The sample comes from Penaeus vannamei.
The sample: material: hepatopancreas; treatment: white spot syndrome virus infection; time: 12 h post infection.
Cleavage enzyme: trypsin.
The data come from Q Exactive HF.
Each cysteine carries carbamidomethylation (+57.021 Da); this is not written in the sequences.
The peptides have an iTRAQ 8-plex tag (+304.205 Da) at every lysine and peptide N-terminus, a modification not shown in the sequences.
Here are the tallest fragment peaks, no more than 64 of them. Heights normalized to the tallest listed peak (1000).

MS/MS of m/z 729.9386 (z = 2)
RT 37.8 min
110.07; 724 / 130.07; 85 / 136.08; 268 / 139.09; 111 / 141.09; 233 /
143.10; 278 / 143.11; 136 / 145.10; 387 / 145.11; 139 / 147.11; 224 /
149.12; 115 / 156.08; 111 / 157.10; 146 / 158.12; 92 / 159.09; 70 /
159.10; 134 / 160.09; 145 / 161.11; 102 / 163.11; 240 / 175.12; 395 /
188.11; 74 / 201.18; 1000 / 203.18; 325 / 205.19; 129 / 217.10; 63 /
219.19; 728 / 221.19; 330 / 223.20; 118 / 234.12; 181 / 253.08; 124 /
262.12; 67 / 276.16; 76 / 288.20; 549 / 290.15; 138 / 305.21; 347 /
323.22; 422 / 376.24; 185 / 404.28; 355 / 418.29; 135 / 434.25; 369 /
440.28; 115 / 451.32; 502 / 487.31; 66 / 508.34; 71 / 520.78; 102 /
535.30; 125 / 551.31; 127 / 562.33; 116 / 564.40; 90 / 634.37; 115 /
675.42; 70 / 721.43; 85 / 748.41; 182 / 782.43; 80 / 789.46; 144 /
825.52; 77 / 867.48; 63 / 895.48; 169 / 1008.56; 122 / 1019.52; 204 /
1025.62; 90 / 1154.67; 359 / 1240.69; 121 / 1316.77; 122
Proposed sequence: ETVNFLK
Reliability: 90%
PTMs: only the fixed ones | Chemical formula: C53[13C]14H111N15[15N]2O18 | Error: -5.3 ppm | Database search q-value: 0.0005
Annotation: 451.32: y1; 434.25: b1; 748.41: b4; 895.48: b5; 535.30: b2; 1008.56: b6; 634.37: b3; 1025.62: y6; 564.40: y2; 721.43: precursor-NH3^2; 825.52: y4; 867.48: a5